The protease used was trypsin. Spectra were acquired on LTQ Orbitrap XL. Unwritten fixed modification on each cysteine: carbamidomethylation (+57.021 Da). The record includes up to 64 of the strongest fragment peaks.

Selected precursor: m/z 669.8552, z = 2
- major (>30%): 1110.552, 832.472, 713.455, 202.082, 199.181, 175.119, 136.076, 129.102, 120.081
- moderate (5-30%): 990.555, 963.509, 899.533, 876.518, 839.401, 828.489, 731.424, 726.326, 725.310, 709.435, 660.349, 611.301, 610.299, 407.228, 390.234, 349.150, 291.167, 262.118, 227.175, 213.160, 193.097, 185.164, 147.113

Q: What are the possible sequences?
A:
1. SNFNYPLLVGSK (0.99)

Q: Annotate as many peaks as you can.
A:
120.08: imm. F
129.10: y(1)-H2O
136.08: imm. Y
147.11: y(1)
185.16: internal-LV-CO
199.18: internal-LL-CO
202.08: b(2)
213.16: internal-LV
227.18: internal-LL
262.12: internal-NF
291.17: y(3)
349.15: b(3)
390.23: y(4)
713.46: y(7)
876.52: y(8)
990.56: y(9)

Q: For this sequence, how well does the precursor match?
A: Since the calculated m/z is 669.8563, the error works out to -1.6 ppm.